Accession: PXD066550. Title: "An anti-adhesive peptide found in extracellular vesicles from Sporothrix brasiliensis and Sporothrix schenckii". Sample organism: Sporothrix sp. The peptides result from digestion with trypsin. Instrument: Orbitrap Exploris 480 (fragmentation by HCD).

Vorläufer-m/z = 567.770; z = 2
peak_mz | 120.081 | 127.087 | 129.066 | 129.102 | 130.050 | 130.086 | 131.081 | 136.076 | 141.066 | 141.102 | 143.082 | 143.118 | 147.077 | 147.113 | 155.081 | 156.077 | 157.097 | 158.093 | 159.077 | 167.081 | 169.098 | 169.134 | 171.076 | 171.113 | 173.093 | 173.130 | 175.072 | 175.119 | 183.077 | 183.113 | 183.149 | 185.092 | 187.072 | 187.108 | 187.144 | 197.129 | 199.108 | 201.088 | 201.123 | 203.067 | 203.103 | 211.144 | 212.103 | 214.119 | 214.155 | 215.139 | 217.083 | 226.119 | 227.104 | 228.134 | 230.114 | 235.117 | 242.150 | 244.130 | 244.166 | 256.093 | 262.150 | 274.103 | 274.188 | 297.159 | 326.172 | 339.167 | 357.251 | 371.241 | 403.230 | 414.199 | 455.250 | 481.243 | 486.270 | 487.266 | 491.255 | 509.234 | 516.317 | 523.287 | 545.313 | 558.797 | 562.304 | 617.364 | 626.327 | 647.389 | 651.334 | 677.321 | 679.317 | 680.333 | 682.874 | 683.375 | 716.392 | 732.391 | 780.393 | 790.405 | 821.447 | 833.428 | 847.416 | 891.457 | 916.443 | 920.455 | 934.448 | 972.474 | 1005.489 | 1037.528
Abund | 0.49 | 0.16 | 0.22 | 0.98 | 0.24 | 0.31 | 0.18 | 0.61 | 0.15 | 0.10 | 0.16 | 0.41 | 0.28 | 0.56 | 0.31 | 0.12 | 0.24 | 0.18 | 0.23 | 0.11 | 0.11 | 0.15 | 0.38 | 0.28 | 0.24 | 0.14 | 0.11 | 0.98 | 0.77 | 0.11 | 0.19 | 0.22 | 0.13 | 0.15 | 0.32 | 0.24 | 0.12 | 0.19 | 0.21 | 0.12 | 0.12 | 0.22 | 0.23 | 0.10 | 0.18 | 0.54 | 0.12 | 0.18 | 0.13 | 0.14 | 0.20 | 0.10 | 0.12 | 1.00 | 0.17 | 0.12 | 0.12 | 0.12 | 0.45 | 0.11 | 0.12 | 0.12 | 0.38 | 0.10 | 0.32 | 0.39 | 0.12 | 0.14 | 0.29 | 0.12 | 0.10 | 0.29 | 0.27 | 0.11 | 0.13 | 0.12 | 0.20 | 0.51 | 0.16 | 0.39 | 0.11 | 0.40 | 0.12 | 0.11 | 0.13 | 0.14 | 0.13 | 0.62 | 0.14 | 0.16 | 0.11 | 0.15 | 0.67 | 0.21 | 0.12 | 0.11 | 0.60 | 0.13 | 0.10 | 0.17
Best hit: [+42.0106]-SASDDTIEVR
Probability: 99%
Calculated monoisotopic mass: 1133.5200 Da
Share of listed intensity explained: 27%
Backbone bonds with an ion: 9 of 9
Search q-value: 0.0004
Measured neutral mass: 1133.525 Da
Explained peaks: 130.050 is b1; 158.093 is y1-NH3; 173.093 is a2; 175.119 is y1; 183.077 is b2-H2O; 201.088 is b2; 256.093 is internal ASD-H2O; 274.103 is internal ASD; 274.188 is y2; 403.230 is y3; 516.317 is y4; 617.364 is y5; 732.391 is y6; 847.416 is y7; 916.443 is y8-H2O; 934.448 is y8; 1005.489 is y9